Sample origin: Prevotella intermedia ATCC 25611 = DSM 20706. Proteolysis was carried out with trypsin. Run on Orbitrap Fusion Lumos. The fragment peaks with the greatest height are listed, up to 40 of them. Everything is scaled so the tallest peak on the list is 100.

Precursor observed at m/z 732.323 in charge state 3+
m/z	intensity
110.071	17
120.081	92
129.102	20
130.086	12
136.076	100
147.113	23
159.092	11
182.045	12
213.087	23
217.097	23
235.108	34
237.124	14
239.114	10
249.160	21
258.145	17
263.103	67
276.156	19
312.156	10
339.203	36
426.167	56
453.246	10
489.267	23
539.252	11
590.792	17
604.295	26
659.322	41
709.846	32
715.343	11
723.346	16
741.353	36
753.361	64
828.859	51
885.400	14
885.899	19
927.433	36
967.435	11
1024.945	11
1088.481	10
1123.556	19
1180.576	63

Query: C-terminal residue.
Lysine (K)

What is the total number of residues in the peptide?
Residues: 18.

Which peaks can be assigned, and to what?
147.113 → y1
276.156 → y2
489.267 → y4
604.295 → y5
741.353 → y6
927.433 → y7
1123.556 → y9
1180.576 → y10
590.792 → y10 2+
659.322 → y11 2+
709.846 → y12 2+
753.361 → y13 2+
828.859 → y14 2+
885.400 → y15 2+
263.103 → b2
426.167 → b3
539.252 → b4
129.102 → y1-H2O
130.086 → y1-NH3
258.145 → y2-H2O
723.346 → y6-H2O
235.108 → a2
239.114 → int TH
110.071 → imm(H)
120.081 → imm(F)
136.076 → imm(Y)
159.092 → imm(W)
885.899 → y15 2+ M+1

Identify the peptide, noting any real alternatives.
FDYIC[Trioxidation]STHGPVWHDNVEK - 0.90

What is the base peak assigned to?
Ion: imm(Y). m/z: 136.076. Corresponds to the immonium ion of tyrosine.